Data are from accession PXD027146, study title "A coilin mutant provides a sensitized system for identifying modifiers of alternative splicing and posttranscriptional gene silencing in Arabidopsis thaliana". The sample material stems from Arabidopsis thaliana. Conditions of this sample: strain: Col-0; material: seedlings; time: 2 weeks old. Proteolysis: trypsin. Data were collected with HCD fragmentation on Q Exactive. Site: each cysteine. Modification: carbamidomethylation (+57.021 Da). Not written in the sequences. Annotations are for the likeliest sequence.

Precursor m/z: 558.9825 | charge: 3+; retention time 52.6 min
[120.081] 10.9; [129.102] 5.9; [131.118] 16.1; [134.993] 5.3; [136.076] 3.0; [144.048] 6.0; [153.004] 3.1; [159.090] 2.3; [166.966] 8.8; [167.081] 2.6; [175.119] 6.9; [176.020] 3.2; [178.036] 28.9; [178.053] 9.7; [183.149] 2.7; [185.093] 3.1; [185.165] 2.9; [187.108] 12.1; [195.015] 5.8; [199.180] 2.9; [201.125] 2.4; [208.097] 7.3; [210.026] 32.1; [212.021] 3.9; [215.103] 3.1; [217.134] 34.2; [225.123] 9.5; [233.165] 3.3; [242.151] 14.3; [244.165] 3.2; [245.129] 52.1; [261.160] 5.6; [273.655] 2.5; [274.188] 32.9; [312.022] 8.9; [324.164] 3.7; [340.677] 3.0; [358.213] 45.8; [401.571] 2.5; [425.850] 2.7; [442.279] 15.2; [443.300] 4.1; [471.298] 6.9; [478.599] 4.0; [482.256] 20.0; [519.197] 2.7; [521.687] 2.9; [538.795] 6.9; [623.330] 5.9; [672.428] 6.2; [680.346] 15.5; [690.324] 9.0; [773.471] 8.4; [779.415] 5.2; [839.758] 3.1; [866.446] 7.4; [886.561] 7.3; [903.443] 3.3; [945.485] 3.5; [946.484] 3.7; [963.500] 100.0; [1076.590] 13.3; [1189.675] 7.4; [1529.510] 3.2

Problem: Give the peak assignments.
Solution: y1+ +R 175.119 | y2+ +V 274.188 | y5+ +PHD 623.330 | y6+ +G 680.346 | y6++ 340.677 | y7+ +V 779.415 | y8+ +S 866.446 | y9+ +P 963.500 | y9++ 482.256 | y10+ +L 1076.590 | y10++ 538.795 | y11+ +L 1189.675 | y13+++ +PF 478.599 | b2+ +IQ 242.151 | y9-H2O+ 945.485 | y9-NH3+ 946.484 | b2-NH3+ 225.123 | int. PFL 358.213 | int. PFLL 471.298 | imm(F) 120.081

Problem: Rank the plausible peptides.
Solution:
1. IQPFLLPSVGPHDVR (secure)